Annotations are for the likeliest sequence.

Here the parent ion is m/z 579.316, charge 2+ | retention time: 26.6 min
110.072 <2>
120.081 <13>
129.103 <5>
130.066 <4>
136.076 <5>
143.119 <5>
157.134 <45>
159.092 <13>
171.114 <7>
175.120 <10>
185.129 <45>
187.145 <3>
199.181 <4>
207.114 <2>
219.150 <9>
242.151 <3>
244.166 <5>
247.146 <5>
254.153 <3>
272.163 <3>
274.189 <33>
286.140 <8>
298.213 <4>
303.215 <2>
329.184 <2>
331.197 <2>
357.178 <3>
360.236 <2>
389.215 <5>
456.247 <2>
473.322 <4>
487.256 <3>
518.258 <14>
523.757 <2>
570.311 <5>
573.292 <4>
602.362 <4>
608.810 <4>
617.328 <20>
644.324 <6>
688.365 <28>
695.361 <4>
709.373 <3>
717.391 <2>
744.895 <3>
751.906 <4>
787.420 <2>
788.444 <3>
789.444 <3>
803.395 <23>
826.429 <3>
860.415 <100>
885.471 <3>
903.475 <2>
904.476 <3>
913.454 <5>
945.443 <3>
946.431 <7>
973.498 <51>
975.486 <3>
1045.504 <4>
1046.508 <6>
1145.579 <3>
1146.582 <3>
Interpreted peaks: 175.12 y1 | 274.19 y2 | 389.22 y3 | 518.26 y4 | 617.33 y5 | 688.37 y6 | 803.40 y7 | 860.42 y8 | 973.50 y9 | 487.26 y9^2+ | 185.13 b2 | 298.21 b3 | 157.13 a2 | 570.31 parent-H2O^2+ | 143.12 internal LG-CO | 171.11 internal LG | 286.14 internal LGD | 357.18 internal LGDA
Putative peptide: ALLGDAVEDVR - 0.99
Modified residues: none; Share of listed intensity explained: 69%; Backbone bonds with an ion: 9 of 10; Protein match: Chaperone protein HtpG (htpG, Q728G0); Protein positions: 516-526; Species: Nitratidesulfovibrio vulgaris; Neutral mass: 1156.617 Da; Order not fixed by the main ion series: A1-L2
Likely interfering peptide: MRSPTAWDWELGRK (3+), giving 303.22 y2 | 360.24 y3 | 473.32 y4 | 602.36 y5 | 644.32 b6 | 788.44 y6 | 903.48 y7

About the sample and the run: The study covers Nitratidesulfovibrio vulgaris str. Hildenborough and Methanococcus maripaludis S2. The enzyme used for digestion was trypsin. The peptide ions were fragmented by HCD; the mass spectrometer was Orbitrap Exploris 480.